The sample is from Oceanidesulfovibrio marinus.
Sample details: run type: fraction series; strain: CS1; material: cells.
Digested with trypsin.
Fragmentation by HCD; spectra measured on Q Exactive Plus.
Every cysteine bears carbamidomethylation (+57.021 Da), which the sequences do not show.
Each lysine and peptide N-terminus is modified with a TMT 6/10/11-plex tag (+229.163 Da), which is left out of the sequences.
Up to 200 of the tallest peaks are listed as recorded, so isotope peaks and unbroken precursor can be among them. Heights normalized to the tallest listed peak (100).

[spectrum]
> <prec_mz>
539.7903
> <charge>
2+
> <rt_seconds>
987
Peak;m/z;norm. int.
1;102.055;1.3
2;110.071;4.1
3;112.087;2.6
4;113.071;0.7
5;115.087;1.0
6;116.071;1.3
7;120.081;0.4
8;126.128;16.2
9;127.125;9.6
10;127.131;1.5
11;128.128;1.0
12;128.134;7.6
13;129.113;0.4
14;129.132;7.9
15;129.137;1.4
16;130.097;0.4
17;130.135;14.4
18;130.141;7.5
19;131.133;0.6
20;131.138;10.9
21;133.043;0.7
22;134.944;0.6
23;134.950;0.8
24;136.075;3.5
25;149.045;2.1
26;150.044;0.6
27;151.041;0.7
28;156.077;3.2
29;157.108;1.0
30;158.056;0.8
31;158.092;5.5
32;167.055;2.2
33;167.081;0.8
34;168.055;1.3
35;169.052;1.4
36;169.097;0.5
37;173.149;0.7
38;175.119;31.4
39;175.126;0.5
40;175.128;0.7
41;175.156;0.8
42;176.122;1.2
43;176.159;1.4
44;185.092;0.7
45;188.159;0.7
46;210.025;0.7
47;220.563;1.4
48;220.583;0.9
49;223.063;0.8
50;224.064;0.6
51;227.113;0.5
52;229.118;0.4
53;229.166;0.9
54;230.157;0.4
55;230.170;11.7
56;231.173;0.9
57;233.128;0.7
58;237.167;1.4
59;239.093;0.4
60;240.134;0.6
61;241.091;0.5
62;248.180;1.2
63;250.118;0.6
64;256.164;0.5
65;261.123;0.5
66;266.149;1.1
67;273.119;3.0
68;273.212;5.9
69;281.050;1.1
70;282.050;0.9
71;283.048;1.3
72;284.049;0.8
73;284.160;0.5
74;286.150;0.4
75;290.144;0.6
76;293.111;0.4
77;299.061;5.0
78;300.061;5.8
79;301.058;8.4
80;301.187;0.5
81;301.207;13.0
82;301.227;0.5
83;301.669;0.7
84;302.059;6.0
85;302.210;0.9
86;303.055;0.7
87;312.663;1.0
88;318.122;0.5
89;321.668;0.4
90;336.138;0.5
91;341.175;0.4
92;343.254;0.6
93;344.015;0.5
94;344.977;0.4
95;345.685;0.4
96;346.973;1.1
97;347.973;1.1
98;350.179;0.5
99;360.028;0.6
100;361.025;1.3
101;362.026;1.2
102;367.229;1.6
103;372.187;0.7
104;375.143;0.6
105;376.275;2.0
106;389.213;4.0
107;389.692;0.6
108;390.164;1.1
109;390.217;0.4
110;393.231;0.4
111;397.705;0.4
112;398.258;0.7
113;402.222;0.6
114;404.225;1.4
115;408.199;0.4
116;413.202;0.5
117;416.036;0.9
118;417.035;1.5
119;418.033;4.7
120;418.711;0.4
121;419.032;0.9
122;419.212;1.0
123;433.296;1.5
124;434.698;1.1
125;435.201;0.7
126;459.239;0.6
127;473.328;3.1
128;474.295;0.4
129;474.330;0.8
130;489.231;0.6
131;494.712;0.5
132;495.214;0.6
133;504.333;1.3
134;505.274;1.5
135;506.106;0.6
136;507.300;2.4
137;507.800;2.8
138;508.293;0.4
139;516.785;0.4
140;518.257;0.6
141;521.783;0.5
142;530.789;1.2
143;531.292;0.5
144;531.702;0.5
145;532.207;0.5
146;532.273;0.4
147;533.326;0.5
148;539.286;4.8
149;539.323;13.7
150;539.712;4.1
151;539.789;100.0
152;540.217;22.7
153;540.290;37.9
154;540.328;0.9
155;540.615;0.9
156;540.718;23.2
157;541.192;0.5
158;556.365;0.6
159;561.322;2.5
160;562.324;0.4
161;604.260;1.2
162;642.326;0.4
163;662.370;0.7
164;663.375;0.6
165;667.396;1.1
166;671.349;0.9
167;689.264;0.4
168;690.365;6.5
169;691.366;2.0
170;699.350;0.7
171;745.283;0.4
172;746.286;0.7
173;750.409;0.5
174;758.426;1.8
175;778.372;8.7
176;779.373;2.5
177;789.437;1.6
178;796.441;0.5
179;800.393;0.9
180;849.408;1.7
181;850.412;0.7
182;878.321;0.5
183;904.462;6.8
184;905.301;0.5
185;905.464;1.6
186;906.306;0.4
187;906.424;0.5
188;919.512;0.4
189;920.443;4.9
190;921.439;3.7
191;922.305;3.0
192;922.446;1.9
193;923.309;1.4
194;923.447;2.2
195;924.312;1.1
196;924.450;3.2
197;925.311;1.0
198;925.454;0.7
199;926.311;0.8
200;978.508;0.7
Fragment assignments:
175.119	y1+ +R
290.144	y2+ +D
389.213	y3+ +V
518.257	y4+ +E
778.372	y6+ +PY
389.692	y6++
301.207	b1+ +A
398.258	b2+ +P
561.322	b3+ +Y
690.365	b4+ +E
789.437	b5+ +V
904.462	b6+ +D
157.108	y1-H2O+
158.092	y1-NH3+
273.119	y2-NH3+
372.187	y3-NH3+
273.212	a1+
533.326	a3+
662.370	a4+
530.789	p-H2O++
539.789	p++
229.118	EV internal
233.128	PY-CO internal
261.123	PY internal
293.111	YE internal
390.164	PYE internal
489.231	PYEV internal
604.260	PYEVD internal
102.055	immonium E
112.087	immonium R-NH3
129.113	immonium R
136.075	immonium Y
230.170	tag ion
126.128	reporter ion
127.125	reporter ion
127.131	reporter ion
128.128	reporter ion
128.134	reporter ion
129.132	reporter ion
129.137	reporter ion
130.135	reporter ion
130.141	reporter ion
131.133	reporter ion
131.138	reporter ion
231.173	tag ion isotope
390.217	y3+ isotope
531.292	p-H2O++ isotope
540.290	p++ isotope
562.324	b3+ isotope
691.366	b4+ isotope
779.373	y6+ isotope
905.464	b6+ isotope
Possible sequences:
1. APYEVDR, probability 98%
Mods: only the fixed ones
Calculated mass: 1077.5658 Da
Mass error: +0.3 ppm
Bond coverage: 6 of 6
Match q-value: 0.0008
Source protein: DNA polymerase III subunit alpha (dnaE, A0A6M4XA19)
Position in protein: 312-318
Residues whose order the peaks leave open: none
Probable co-eluting peptide: LVNSDYGHTAASR, 3+, precursor 540.62. Ions: y4+ 404.225, y5+ 505.274, b3+ 556.365, y6+ 642.326, y7+ 699.350, b5+ 758.426, b7+ 978.508